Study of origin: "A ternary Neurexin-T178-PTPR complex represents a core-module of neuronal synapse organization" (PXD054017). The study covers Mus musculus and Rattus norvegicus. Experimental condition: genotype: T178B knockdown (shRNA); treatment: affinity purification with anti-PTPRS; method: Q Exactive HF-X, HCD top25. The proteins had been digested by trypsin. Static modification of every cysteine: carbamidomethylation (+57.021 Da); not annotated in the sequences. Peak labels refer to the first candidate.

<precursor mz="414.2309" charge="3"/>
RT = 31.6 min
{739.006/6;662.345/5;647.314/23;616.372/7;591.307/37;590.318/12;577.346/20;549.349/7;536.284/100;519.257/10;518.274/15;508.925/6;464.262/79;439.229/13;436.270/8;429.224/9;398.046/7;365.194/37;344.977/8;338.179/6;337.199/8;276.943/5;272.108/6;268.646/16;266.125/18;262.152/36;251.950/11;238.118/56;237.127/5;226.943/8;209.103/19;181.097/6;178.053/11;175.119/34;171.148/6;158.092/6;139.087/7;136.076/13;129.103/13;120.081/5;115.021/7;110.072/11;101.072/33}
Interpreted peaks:
* 175.119 = y1
* 338.179 = y2
* 439.229 = y3
* 536.284 = y4
* 268.646 = y4²⁺
* 209.103 = b2
* 266.125 = b3
* 365.194 = b4
* 464.262 = b5
* 577.346 = b6
* 158.092 = y1-NH3
* 518.274 = y4-H2O
* 519.257 = y4-NH3
* 647.314 = y5-NH3
* 337.199 = a4
* 436.270 = a5
* 549.349 = a6
* 101.072 = imm. Q
* 110.072 = imm. H
* 136.076 = imm. Y
Proposed peptide: AHGVVIQPTYR
Conf.: confident, 99%
Mods: none | Mass error: -1.2 ppm | Explained intensity: 63% | Bond coverage: 9 of 10 | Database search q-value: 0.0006 | Species: Rattus norvegicus | Observed mass: 1239.671 Da